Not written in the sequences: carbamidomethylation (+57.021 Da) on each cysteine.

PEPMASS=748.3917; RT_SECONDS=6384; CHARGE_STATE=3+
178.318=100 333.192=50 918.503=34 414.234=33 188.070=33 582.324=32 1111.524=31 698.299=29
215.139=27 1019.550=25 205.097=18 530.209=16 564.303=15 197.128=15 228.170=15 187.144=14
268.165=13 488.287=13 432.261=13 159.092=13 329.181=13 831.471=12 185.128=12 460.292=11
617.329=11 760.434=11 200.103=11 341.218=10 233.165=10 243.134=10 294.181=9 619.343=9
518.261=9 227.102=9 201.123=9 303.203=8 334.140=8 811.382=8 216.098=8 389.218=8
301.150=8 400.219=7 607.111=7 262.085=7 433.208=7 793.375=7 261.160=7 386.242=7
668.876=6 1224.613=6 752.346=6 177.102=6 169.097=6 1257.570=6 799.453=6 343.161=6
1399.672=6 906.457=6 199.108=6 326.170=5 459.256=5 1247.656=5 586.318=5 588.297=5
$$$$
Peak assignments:
imm. W	159.09
int. PA	169.10
a(2)	187.14
b(2)-H2O	197.13
int. PT	199.11
int. AQ	200.10
y(1)	205.10
b(2)	215.14
int. TN	216.10
int. VK	228.17
b(3)-H2O	268.17
int. TAQ	301.15
int. TNI	329.18
y(2)	333.19
a(4)	386.24
int. ATNI	400.22
b(4)	414.23
y(3)	432.26
int. PTSED	530.21
b(6)	582.32
y(6)	760.43
y(7)	831.47
y(17)-H2O^2	906.46
y(8)	918.50
y(9)	1019.55
b(11)	1111.52
b(12)	1224.61
y(11)	1247.66
Top hit: LTAQPAPTSEDLTSATNIVKW
Confidence: 99%
Modified residues: none
Elemental formula: C99H159N25O34
Theoretical neutral mass: 2242.1481 Da
Explained intensity: 51%
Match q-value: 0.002
From protein: Alpha-2-macroglobulin (A2M, P01023)
Protein positions: 1217-1237
Protein's organism: Homo sapiens
Measured neutral mass: 2242.153 Da
Order not shown by the fragments: L1-T2, A3-Q4, P5-A6, P7-E10, T16-I18

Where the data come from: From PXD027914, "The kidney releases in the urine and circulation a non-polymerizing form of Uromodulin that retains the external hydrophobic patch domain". The sample derives from Homo sapiens. Sample conditions: method: Orbitrap Fusion Lumos, chymotrypsin digest, EThcD. Peptides were produced with chymotrypsin as the protease. Fragmentation technique: HCD.